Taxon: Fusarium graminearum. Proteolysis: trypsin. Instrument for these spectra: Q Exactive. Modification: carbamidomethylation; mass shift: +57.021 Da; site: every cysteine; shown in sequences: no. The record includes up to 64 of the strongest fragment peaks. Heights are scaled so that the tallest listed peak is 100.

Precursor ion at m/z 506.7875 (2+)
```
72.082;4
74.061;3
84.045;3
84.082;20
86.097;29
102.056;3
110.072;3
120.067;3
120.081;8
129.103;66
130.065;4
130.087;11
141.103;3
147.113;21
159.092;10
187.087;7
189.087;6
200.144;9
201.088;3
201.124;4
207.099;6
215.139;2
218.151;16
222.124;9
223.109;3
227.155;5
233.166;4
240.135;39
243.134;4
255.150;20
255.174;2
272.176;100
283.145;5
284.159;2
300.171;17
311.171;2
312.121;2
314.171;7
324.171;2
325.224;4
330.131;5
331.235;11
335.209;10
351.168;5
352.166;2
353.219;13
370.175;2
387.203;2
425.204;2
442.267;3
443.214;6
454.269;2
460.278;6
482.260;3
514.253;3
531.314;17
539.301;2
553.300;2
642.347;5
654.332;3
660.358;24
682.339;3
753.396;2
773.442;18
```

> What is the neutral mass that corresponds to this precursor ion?
A neutral mass of 1011.560 Da follows from (m/z − 1.00728) × 2.

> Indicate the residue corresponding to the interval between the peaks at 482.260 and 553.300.
A difference of 71.040 is observed; it matches alanine (A), residue mass 71.037.

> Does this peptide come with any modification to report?
Yes, specifically cyclisation to pyroglutamate on the N-terminus.

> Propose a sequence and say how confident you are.
[Gln->pyro-Glu]-QKIEAELAK 0.99

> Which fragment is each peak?
84.045 (a1), 84.082 (immonium K-NH3), 86.097 (immonium L/I), 102.056 (immonium E), 129.103 (y1-H2O), 130.087 (y1-NH3), 147.113 (y1), 201.088 (internal-EA), 201.124 (y2-NH3), 215.139 (internal-IE-CO), 218.151 (y2), 222.124 (b2-H2O), 223.109 (b2-NH3), 240.135 (b2), 243.134 (internal-IE), 312.121 (internal-EAE-H2O), 314.171 (internal-IEA), 325.224 (a3), 330.131 (internal-EAE), 331.235 (y3), 335.209 (b3-H2O), 353.219 (b3), 442.267 (y4-H2O), 443.214 (internal-IEAE), 454.269 (a4), 460.278 (y4), 482.260 (b4), 531.314 (y5), 553.300 (b5), 642.347 (y6-H2O), 660.358 (y6), 682.339 (b6), 773.442 (y7)